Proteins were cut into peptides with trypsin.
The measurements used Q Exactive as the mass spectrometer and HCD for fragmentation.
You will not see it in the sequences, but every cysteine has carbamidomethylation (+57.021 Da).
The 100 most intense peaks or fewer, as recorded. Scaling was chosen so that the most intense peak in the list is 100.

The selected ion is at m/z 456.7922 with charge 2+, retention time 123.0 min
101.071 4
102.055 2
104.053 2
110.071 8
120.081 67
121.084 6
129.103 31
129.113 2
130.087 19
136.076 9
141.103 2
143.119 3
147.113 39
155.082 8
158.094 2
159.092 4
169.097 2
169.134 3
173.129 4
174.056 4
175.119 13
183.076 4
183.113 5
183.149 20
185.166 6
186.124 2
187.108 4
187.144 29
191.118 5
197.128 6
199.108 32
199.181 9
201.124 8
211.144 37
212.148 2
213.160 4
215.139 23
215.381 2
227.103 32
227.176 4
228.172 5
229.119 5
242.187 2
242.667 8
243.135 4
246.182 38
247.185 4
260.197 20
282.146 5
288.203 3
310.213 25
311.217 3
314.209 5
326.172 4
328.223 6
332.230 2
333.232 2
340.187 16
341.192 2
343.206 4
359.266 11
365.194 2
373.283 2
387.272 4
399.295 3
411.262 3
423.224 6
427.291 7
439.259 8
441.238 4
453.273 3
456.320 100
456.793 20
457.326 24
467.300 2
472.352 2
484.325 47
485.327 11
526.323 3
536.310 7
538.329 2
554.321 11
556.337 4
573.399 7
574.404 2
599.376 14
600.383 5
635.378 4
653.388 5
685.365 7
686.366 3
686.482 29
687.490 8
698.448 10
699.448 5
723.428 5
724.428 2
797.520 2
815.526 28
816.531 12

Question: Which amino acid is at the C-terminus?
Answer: That is lysine (K).

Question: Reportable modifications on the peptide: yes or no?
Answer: No, there is none to report.

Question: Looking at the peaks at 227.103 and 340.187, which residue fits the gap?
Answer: Measured gap 113.084 versus residue mass 113.084: a match to leucine or isoleucine (L/I).

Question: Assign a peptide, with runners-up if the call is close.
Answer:
#1 PELTLVLK (almost certain)

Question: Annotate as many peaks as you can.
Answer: [(147.113, "y1"), (260.197, "y2"), (359.266, "y3"), (472.352, "y4"), (573.399, "y5"), (686.482, "y6"), (815.526, "y7"), (227.103, "b2"), (340.187, "b3"), (441.238, "b4"), (554.321, "b5"), (653.388, "b6"), (129.103, "y1-H2O"), (130.087, "y1-NH3"), (242.187, "y2-H2O"), (797.520, "y7-H2O"), (423.224, "b4-H2O"), (536.310, "b5-H2O"), (635.378, "b6-H2O"), (199.108, "a2"), (526.323, "a5"), (456.793, "precursor++"), (310.213, "int(LTL-H2O)"), (314.209, "int(TLV)"), (328.223, "int(LTL)"), (427.291, "int(LTLV)"), (102.055, "imm(E)"), (311.217, "int(LTL-H2O) isotope"), (341.192, "b3 isotope"), (574.404, "y5 isotope"), (687.490, "y6 isotope"), (816.531, "y7 isotope")]

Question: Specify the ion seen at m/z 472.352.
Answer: mz=472.352; ion=y4; description=the last 4 residues (LVLK), charge 1+